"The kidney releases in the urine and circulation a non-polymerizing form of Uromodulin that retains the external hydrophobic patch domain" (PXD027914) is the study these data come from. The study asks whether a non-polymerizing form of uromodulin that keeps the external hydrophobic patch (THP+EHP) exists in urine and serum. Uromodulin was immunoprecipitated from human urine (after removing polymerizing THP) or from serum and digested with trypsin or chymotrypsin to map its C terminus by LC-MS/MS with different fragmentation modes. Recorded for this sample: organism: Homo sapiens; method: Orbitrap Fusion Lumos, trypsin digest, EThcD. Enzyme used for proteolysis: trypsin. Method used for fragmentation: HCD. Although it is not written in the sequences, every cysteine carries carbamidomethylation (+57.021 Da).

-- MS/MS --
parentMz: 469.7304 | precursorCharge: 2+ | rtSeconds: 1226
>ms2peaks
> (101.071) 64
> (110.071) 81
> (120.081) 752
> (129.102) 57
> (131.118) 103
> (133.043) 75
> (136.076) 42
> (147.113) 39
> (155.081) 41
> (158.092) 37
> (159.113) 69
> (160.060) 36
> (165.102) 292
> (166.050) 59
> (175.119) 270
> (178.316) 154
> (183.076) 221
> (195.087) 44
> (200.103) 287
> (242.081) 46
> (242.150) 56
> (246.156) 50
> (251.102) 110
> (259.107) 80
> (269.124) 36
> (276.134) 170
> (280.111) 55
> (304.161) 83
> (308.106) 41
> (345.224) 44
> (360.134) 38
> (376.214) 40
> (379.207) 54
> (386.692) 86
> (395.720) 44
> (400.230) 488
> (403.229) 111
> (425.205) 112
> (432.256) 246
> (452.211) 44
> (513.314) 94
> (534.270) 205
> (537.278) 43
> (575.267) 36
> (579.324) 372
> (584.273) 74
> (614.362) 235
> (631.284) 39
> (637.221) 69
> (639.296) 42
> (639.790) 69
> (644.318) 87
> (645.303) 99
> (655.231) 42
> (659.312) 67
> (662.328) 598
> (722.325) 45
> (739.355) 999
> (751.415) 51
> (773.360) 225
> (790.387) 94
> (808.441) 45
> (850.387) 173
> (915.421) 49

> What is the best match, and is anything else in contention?
AQCFSVAR
Match probability: 0.99
Competing matches: none close

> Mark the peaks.
y(1) +R: 175.12
y(2) +A: 246.16
y(3) +V: 345.22
y(4) +S: 432.26
y(5) +F: 579.32
y(6) +C: 739.36
b(2) +AQ: 200.10
b(3) +C: 360.13
y(1)-NH3: 158.09
y(6)-NH3: 722.33
y(7)-NH3: 850.39
y(7)-H2O 2+: 425.21
b(2)-NH3: 183.08
int CF-CO: 280.11
int CF: 308.11
imm. Q: 101.07
imm. F: 120.08
imm. C(cam): 133.04
Further peaks fit a co-eluting peptide: FQQMVER/2 at m/z 469.23, with b(2) 276.13, y(2) 304.16, y(3) 403.23, y(4) 534.27, y(5) 662.33, y(6) 790.39